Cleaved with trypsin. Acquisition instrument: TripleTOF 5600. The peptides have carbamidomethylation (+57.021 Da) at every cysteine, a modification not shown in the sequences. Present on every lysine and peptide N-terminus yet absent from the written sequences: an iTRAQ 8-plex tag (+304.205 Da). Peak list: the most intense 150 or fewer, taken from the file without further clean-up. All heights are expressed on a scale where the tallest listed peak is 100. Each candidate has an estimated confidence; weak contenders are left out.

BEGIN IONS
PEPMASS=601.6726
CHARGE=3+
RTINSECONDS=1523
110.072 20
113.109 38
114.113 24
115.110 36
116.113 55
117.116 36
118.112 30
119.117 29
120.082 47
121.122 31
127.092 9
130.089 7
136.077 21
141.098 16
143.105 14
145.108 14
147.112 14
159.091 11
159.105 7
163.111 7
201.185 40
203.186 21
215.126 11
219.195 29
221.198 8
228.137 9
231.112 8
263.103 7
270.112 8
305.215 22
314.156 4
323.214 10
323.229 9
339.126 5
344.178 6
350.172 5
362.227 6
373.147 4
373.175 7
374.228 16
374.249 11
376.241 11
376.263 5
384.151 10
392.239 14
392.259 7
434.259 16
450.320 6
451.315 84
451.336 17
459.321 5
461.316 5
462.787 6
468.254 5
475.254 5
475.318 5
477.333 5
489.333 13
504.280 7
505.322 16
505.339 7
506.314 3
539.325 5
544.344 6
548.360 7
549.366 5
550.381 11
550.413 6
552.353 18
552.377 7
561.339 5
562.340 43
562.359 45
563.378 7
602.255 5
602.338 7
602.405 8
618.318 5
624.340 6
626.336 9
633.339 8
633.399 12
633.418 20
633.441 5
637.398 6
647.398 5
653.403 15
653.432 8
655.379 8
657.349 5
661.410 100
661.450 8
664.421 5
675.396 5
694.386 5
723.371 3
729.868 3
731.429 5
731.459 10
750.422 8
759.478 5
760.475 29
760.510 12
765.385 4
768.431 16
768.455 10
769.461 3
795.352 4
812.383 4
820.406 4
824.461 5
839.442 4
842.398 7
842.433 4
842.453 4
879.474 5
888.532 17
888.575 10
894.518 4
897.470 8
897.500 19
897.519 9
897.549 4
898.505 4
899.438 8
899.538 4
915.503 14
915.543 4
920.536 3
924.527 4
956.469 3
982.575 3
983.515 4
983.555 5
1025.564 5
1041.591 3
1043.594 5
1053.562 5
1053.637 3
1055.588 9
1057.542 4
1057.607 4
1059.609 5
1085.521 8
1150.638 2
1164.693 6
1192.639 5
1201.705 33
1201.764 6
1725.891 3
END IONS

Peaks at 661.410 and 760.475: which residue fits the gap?
The gap is 99.065, which matches valine (V), residue mass 99.068.

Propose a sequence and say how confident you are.
SLGVVQFDTTK
Estimated confidence: near certain
Other contenders: nothing close

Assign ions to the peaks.
661.410 b4, 451.315 y1, 116.113 reporter ion, 562.340 b3, 113.109 reporter ion, 115.110 reporter ion, 117.116 reporter ion, 121.122 reporter ion, 118.112 reporter ion, 119.117 reporter ion, 760.475 b5, 114.113 reporter ion, 633.418 a4, 552.353 y2, 888.532 b6, 768.431 y4, 505.322 b2, 653.403 y3, 915.503 y5, 392.239 b1, 750.422 y4-H2O, 477.333 a2, 1150.638 b8

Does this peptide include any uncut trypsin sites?
No.

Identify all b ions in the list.
b1, b2, b3, b4, b5, b6 and b8.